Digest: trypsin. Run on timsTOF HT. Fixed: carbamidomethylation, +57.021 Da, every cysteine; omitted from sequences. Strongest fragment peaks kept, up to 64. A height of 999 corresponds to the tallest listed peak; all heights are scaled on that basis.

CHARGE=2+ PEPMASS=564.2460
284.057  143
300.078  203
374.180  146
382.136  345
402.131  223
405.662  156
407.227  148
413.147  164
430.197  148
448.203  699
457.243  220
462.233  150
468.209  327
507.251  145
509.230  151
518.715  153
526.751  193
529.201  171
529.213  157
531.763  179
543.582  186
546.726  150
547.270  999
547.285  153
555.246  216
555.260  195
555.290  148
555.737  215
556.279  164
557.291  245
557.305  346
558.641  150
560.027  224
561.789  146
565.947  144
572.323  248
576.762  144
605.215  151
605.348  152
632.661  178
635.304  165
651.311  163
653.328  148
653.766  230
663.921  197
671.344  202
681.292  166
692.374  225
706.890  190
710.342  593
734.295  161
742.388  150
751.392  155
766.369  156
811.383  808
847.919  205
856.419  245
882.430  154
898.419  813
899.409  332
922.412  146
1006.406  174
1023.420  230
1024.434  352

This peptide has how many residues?
10 amino acid residues.

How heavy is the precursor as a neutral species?
1126.477 Da, obtained as 2 × (m/z − 1.00728).

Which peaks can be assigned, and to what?
ion	m/z
y5	547.270
y8	898.419
y7	811.383
y4	448.203
y6	710.342
precursor-H2O²⁺	555.246
precursor-NH3²⁺	555.737
b3-NH3	300.078
y4-H2O	430.197

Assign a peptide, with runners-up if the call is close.
NDSTYVEDGK
Est. probability: 99%

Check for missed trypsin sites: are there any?
It has none.

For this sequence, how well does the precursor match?
Compared with the calculated m/z (564.2462), the error amounts to -0.4 ppm.

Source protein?
Exosome complex component Csl4 (NEF87_001958, A0ABY6HQ78), residues 27 to 36.